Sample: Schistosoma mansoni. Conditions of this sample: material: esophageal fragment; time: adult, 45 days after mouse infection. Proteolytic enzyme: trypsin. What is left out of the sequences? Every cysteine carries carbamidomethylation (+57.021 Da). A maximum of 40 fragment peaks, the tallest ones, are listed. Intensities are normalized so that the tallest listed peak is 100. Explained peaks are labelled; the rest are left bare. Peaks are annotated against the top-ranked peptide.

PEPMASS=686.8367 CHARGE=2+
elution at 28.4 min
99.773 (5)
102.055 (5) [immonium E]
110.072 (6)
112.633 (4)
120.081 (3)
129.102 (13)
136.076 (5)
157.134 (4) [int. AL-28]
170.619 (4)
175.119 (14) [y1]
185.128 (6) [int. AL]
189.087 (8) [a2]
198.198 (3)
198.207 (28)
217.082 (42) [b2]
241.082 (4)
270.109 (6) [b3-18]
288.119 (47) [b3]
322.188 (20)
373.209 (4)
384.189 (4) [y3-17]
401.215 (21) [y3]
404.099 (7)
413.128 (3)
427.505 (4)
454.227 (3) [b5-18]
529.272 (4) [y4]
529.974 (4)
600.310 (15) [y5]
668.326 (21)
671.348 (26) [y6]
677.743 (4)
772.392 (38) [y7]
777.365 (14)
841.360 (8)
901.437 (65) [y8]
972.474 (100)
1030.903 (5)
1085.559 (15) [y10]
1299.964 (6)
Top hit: SEALAETAAQPER
Confidence: 0.99
Competing matches: none found
PTMs: none | Formula: C56H93N17O23 | Matched intensity: 54% | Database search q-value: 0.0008 | Measured neutral mass: 1371.659 Da | Peptide ends: one end was not made by the enzyme